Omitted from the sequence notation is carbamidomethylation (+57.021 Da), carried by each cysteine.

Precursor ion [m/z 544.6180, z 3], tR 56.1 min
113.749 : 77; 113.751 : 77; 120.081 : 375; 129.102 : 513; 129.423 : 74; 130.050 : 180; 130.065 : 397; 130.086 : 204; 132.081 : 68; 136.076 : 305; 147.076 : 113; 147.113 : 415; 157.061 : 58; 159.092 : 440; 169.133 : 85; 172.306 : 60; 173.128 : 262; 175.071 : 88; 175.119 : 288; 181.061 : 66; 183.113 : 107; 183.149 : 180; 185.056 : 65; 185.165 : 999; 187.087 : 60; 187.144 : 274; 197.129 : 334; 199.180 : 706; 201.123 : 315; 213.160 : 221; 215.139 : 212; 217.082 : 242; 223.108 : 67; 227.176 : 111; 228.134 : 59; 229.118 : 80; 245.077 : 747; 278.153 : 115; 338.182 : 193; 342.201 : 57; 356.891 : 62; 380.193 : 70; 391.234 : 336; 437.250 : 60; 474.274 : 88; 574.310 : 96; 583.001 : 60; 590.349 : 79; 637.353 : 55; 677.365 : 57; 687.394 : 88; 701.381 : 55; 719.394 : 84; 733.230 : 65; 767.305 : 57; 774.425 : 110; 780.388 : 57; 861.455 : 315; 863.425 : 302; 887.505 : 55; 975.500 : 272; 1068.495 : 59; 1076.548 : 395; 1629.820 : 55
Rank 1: VLDEVTNSSLHVYR
Probability correct: 99%
PTMs: none
Formula: C71H114N20O24
Cleavages seen: 10 of 13
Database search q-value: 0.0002
Precursor neutral mass: 1630.832 Da
Order taken from the database: V1-L2, D3-V5
Marked peaks: 175.119 y1 | 338.182 y2 | 437.250 y3 | 574.310 y4 | 687.394 y5 | 774.425 y6 | 861.455 y7 | 975.500 y8 | 1076.548 y9 | 213.160 b2 | 185.165 a2 | 136.076 immonium Y

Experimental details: The peptides result from digestion with trypsin. Which instrument? Q Exactive.